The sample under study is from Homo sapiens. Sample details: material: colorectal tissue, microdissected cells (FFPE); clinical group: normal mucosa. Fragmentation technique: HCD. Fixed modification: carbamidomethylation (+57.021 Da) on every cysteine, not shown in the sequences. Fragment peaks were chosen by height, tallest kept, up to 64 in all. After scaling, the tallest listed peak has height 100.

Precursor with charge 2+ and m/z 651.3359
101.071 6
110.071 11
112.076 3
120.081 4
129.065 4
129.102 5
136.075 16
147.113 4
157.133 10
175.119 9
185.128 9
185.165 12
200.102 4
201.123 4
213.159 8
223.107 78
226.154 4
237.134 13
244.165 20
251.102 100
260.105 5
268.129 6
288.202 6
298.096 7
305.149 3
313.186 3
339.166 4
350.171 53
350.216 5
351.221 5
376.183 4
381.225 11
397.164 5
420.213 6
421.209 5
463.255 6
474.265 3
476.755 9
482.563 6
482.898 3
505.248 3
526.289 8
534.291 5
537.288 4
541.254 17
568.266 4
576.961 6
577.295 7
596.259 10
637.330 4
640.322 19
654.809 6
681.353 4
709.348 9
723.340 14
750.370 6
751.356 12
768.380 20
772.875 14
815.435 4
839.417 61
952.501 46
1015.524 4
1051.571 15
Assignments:
147.113,y1 +K
244.165,y2 +P
381.225,y3 +H
541.254,y4 +C
640.322,y5 +V
768.380,y6 +Q
839.417,y7 +A
420.213,y7^2
952.501,y8 +L
476.755,y8^2
1051.571,y9 +V
526.289,y9^2
251.102,b2 +SY
350.171,b3 +V
463.255,b4 +L
534.291,b5 +A
129.102,y1-H2O
226.154,y2-H2O
751.356,y6-NH3
376.183,y6-NH3^2
223.107,a2
157.133,internal-LA-CO
185.128,internal-LA
185.165,internal-VL-CO
200.102,internal-AQ
213.159,internal-VL
260.105,internal-VC
298.096,internal-CH
313.186,internal-LAQ
397.164,internal-VCH
101.071,imm(Q)
110.071,imm(H)
136.075,imm(Y)
Likeliest peptide: SYVLAQVCHPK
Match probability: 99%
Chemical formula: C58H92N16O16S; Calculated monoisotopic mass: 1300.6598 Da; Source protein: IgGFc-binding protein (FCGBP, Q9Y6R7); Observed mass: 1300.657 Da; Order not fixed by the main ion series: S1-Y2